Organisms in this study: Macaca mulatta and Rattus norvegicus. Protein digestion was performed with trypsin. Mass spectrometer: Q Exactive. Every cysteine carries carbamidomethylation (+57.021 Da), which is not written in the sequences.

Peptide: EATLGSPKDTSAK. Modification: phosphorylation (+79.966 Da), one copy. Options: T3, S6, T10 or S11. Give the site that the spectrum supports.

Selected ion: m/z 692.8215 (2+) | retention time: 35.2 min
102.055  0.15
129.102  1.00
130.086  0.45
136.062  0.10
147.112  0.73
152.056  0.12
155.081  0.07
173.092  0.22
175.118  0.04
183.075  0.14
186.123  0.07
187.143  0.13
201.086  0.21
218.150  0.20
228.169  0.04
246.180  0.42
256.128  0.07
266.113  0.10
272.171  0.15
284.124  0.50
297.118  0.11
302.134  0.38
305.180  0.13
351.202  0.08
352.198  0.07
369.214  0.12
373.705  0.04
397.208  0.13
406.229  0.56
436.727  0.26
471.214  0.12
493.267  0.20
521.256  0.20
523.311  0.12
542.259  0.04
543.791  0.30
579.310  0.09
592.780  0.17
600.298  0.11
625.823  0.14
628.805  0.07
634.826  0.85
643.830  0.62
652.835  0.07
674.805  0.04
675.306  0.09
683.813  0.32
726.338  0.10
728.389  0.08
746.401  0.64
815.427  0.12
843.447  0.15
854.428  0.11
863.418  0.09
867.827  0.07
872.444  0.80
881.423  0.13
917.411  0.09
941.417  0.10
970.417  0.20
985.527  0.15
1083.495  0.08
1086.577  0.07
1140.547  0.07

The peptide is EATLGS[+79.9663]PKDTSAK, with the modification on S6. What is seen for b3 at 302.134, y9 at 970.417 and y10 at 1083.495 fits S6 and does not fit T3. Fits S6, not T10: y4 at 406.229, y5 at 521.256 and y7 at 746.401. Supporting ion data: y4 at 406.229, y5 at 521.256 and y7 at 746.401. Fit: S6, not S11.

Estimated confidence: 0.99
Matched peaks: {"y1": 147.11, "y2": 218.15, "y3": 305.18, "y4": 406.23, "y5": 521.26, "y7": 746.40, "y7++": 373.71, "y9": 970.42, "y10": 1083.50, "y10++": 542.26, "y11++": 592.78, "b2": 201.09, "b3": 302.13, "y1-H2O": 129.10, "y1-NH3": 130.09, "y7-H2O": 728.39, "y8-H3PO4": 815.43, "y9-H3PO4": 872.44, "y9-H3PO4++": 436.73, "y10-H3PO4": 985.53, "y10-H3PO4++": 493.27, "y11-H3PO4": 1086.58, "y11-H3PO4++": 543.79, "y12-H3PO4++": 579.31, "b2-H2O": 183.08, "b3-H2O": 284.12, "b4-H2O": 397.21, "b12-H3PO4": 1140.55, "a1": 102.06, "a2": 173.09, "p-H3PO4++": 643.83, "p-H2O++": 683.81, "int(PKDTSA)": 600.30}